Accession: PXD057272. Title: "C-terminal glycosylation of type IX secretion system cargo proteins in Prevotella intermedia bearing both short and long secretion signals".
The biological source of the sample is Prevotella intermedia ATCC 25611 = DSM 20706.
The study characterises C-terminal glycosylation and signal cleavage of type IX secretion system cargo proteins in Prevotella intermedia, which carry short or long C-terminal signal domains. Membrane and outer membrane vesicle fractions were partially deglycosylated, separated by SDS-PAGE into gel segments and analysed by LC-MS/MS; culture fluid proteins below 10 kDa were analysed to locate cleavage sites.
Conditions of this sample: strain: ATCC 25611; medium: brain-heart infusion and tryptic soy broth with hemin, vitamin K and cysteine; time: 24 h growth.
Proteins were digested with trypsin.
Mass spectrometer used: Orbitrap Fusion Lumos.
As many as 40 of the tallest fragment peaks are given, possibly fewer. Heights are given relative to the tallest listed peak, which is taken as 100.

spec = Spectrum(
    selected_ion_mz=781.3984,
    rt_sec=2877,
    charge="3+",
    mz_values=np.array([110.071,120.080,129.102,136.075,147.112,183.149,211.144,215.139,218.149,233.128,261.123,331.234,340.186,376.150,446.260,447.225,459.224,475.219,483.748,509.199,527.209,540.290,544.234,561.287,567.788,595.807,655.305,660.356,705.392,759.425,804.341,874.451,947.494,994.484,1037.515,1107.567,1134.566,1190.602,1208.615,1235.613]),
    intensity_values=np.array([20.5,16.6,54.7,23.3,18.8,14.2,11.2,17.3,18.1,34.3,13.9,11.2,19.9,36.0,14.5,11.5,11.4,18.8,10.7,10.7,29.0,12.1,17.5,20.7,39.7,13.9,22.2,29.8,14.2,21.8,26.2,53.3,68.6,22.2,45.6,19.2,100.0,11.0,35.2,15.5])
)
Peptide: [-17.0265]-QGDKDKPLELTPYDVVDDIAK
Posterior probability: 99%
Molecular formula: C104H164N24O37
Precursor mass error: +1.9 ppm
Intensity explained: 79%
Bonds covered: 14 of 20
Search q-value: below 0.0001
Precursor neutral mass: 2341.173 Da
Order not shown by the fragments: Q1-D5, P7-E9
Peak labels: {"147.112": "y1", "218.149": "y2", "331.234": "y3", "446.260": "y4", "561.287": "y5", "660.356": "y6", "759.425": "y7", "874.451": "y8", "1037.515": "y9", "1134.566": "y10", "567.788": "y10²⁺", "1235.613": "y11", "527.209": "b5", "655.305": "b6", "994.484": "b9", "1107.567": "b10", "1208.615": "b11", "129.102": "y1-H2O", "509.199": "b5-H2O", "1190.602": "b11-H2O", "595.807": "b11-H2O²⁺", "183.149": "int(PL-CO)", "211.144": "int(PL)", "215.139": "int(LT)", "233.128": "int(PY-CO)", "261.123": "int(PY)", "340.186": "int(PLE)", "376.150": "int(PYD)", "475.219": "int(PYDV)", "136.075": "imm Y"}